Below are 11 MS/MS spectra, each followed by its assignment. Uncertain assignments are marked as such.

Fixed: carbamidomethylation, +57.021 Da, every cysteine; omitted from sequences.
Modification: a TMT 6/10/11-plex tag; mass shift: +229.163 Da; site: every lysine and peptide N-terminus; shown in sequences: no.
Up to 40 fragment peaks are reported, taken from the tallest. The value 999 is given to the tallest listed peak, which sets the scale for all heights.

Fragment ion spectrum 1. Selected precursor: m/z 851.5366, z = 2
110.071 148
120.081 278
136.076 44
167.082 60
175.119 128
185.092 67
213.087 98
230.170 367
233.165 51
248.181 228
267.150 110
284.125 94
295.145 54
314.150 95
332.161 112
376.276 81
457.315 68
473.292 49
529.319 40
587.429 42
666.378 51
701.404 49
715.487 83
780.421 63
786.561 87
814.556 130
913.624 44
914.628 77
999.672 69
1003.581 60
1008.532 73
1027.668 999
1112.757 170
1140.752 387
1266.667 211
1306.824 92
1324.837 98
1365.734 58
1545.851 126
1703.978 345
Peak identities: 1027.668: b5; 1140.752: b6; 230.170: intact tag; 120.081: imm. F; 1112.757: a6; 814.556: b3; 332.161: int(PSF); 1324.837: b8; 314.150: int(PSF-H2O); 1306.824: b8-H2O; 786.561: a3; 715.487: b2; 999.672: a5; 185.092: int(PS); 167.082: int(PS-H2O); 913.624: b4; 587.429: b1
Best match: KQVVNIPSFIV, high
Chemical formula: C75[13C]8H138N16[15N]2O19
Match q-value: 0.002

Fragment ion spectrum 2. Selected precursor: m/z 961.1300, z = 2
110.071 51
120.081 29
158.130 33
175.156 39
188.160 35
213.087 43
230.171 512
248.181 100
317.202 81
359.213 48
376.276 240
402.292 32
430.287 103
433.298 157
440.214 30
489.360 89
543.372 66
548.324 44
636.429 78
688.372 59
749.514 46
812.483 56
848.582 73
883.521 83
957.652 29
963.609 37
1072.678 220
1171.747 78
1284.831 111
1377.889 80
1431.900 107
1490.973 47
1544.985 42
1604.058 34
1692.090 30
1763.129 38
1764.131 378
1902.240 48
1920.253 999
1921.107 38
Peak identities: 1920.253: precursor; 230.171: intact tag; 376.276: y1; 1072.678: b6; 1284.831: b8; 1431.900: b9; 430.287: b2; 489.360: y2; 317.202: b1; 1377.889: y8; 1171.747: b7; 636.429: y3; 848.582: y5; 543.372: b3; 1490.973: y9; 749.514: y4; 1544.985: b10; 963.609: y6; 1604.058: y10; 402.292: a2; 957.652: b5; 120.081: imm. F
Best match: SLLGKDVLFLK via the M+1 peak, high
Chemical formula: C83[13C]12H161N16[15N]3O21
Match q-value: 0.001

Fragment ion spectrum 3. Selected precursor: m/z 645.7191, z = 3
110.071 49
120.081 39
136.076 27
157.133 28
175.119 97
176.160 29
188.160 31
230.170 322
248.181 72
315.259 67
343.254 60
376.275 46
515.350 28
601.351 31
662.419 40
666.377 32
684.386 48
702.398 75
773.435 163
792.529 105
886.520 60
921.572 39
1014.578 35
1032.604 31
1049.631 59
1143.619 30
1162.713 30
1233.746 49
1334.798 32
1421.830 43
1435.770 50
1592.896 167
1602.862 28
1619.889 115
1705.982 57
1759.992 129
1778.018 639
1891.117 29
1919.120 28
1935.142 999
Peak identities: 1935.142: precursor; 230.170: intact tag; 1592.896: y12; 773.435: b6; 792.529: y4; 175.119: y1; 702.398: b5; 315.259: a1; 886.520: b7; 343.254: b1; 1049.631: y6; 1233.746: y8; 684.386: b5-H2O; 1421.830: y10; 662.419: y3-NH3; 120.081: imm. F; 921.572: y5; 1014.578: b8; 1334.798: y9; 601.351: b4; 1032.604: y6-NH3; 1143.619: b9; 1162.713: y7; 515.350: y2-NH3
Best match: IGNSTAIQELFKR, high
Chemical formula: C81[13C]8H149N21[15N]2O24
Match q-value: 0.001

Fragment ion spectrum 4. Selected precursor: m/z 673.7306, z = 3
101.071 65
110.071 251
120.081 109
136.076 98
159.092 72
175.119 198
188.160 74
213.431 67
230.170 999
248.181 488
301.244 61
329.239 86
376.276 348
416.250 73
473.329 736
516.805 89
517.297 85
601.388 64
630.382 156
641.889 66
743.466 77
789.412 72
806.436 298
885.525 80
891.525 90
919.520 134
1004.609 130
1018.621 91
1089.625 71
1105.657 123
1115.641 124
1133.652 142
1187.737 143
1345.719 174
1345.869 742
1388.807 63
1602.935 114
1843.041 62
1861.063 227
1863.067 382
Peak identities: 230.170: intact tag; 175.119: y1; 630.382: b3; 1602.935: y12; 1018.621: y7; 517.297: b2; 743.466: b4; 416.250: b1; 159.092: imm. W; 101.071: imm. Q; 1388.807: y10
Best match: WTLLQEQGTKTVR via the M+1 peak, medium

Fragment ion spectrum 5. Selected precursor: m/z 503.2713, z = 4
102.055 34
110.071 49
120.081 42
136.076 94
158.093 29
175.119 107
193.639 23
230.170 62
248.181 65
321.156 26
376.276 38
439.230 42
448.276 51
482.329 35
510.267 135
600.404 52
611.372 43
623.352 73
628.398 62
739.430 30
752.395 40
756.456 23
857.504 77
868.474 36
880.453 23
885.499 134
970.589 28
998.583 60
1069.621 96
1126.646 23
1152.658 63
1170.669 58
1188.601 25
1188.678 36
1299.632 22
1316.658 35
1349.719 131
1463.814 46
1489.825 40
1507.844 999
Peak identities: 230.170: intact tag; 448.276: b2; 110.071: imm. H; 120.081: imm. F; 376.276: y1; 1316.658: y8; 102.055: imm. E; 1188.601: y7; 1299.632: y8-NH3
Best match: AFFVQTCREEHK, medium

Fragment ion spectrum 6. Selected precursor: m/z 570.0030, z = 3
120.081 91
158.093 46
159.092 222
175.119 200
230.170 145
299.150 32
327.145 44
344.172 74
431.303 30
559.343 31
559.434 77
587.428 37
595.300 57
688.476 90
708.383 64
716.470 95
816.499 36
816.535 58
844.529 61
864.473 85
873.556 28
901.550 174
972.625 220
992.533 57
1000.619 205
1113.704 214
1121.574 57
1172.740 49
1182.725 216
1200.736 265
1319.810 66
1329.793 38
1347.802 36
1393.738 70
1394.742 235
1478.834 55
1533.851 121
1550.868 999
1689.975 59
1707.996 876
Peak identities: 1707.996: precursor; 1200.736: b7; 159.092: imm. W; 972.625: a5; 1182.725: b7-H2O; 1113.704: b6; 1000.619: b5; 175.119: y1; 901.550: b4; 230.170: intact tag; 716.470: b2; 120.081: imm. F; 688.476: a2; 864.473: y7; 559.434: a1; 344.172: y2-NH3; 1319.810: a8; 708.383: y5; 844.529: b3; 816.535: a3; 595.300: y4; 1121.574: y9; 992.533: y8; 1172.740: a7; 158.093: y1-NH3; 1329.793: b8-H2O; 587.428: b1; 1347.802: b8; 873.556: a4
Best match: KEQGVLSFWR, high
Chemical formula: C74[13C]8H128N18[15N]2O19
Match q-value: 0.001

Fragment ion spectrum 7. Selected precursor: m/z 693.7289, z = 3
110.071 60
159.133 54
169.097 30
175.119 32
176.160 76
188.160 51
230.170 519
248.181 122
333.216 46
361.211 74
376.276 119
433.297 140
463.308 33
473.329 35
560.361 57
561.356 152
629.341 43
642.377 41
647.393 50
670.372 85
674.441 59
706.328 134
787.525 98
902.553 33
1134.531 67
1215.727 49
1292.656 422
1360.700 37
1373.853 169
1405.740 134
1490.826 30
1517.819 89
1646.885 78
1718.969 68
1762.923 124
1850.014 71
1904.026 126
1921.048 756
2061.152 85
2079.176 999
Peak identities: 2079.176: precursor; 230.170: intact tag; 1292.656: b7; 1373.853: y8; 561.356: y3; 433.297: y2; 706.328: b4; 1405.740: b8; 376.276: y1; 787.525: y5; 1646.885: b10; 361.211: b1; 1718.969: y11; 674.441: y4; 333.216: a1; 902.553: y6
Best match: MTEDNKDLIQGK, high
Chemical formula: C81[13C]12H158N19[15N]3O28S
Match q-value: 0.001

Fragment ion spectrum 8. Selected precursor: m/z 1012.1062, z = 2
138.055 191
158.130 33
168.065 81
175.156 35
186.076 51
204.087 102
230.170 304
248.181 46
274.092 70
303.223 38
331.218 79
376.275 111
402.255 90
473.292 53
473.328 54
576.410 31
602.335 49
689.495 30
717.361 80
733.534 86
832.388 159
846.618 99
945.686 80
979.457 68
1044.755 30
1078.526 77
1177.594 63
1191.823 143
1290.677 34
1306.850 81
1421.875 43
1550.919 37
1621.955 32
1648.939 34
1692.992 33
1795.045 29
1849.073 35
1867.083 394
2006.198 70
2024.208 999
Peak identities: 230.170: intact tag; 832.388: b6; 1191.823: y6; 376.275: y1; 846.618: y3; 402.255: b2; 733.534: y2; 1306.850: y7; 717.361: b5; 945.686: y4; 331.218: b1; 1078.526: b8; 979.457: b7; 1177.594: b9; 473.292: b3; 602.335: b4; 1421.875: y8; 303.223: a1; 1550.919: y9; 1290.677: b10; 1692.992: y11; 1621.955: y10; 1044.755: y5
Best match: TAAEN[+0.9840]DFVVLKK, high
Chemical formula: C84[13C]12H158N17[15N]3O26
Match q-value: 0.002

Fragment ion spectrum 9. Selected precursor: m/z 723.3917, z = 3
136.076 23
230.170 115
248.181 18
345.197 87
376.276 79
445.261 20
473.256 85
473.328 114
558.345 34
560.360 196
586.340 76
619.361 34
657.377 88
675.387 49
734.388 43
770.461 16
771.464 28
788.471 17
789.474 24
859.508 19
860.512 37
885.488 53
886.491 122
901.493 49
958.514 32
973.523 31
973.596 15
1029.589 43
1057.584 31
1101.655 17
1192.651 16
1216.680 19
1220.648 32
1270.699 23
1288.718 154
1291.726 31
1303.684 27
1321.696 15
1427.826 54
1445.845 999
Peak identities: 230.170: intact tag; 376.276: y1; 901.493: b6; 1029.589: a8; 734.388: y4; 619.361: y3; 1220.648: b9; 958.514: b7; 1057.584: b8; 1303.684: b10-H2O; 136.076: imm. Y; 1192.651: y8-H2O; 1321.696: b10
Best match: LRTEGDGVYTLN[+0.9840]NEK, fairly high
Chemical formula: C88[13C]8H156N22[15N]2O32
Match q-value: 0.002

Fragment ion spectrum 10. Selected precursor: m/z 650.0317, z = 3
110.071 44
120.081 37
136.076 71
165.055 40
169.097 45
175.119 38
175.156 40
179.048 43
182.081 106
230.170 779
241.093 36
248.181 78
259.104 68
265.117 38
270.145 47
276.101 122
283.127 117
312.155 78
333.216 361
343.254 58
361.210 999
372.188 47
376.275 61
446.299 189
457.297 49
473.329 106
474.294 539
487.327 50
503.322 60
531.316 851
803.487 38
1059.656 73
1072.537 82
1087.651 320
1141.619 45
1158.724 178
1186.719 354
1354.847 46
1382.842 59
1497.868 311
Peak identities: 230.170: intact tag; 1186.719: b7; 1087.651: b6; 1497.868: b10; 1158.724: a7; 283.127: y2; 182.081: y1; 312.155: int(PVD); 1059.656: a6; 136.076: imm. Y; 259.104: int(GSN); 1382.842: b9; 343.254: b1; 270.145: int(PAT); 1354.847: a9; 265.117: y2-H2O; 241.093: int(GSN-H2O)
Best match: IEGSNKVPVDPATY, high
Chemical formula: C82[13C]8H144N18[15N]2O27
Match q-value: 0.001

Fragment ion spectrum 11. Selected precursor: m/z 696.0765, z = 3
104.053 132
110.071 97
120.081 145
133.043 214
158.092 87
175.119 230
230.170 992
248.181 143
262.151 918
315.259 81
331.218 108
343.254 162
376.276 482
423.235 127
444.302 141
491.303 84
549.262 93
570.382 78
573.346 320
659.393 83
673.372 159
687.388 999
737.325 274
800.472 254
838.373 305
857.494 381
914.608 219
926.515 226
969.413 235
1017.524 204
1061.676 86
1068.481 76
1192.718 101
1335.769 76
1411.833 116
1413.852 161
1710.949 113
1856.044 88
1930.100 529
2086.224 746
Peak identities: 230.170: intact tag; 2086.224: precursor; 376.276: y1; 1413.852: y8; 673.372: b4; 120.081: imm. F; 444.302: b2; 1710.949: b11; 331.218: b1; 491.303: y2; 1335.769: b8
Best match: TLNN[+0.9840]KFASFIDK, medium; alternatively TLN[+0.9840]NKFASFIDK, very low
Same sequence; the site is what is uncertain.

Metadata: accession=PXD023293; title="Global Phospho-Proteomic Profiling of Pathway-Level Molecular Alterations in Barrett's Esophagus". Derived from Homo sapiens. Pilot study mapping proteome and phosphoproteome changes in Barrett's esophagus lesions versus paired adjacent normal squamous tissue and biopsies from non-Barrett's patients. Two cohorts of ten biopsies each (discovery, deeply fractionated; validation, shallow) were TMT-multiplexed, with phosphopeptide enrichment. The digest was prepared with trypsin. MS instrument: Q Exactive HF-X. Where isotope peaks gave a fragment's charge, it was converted to its singly charged m/z.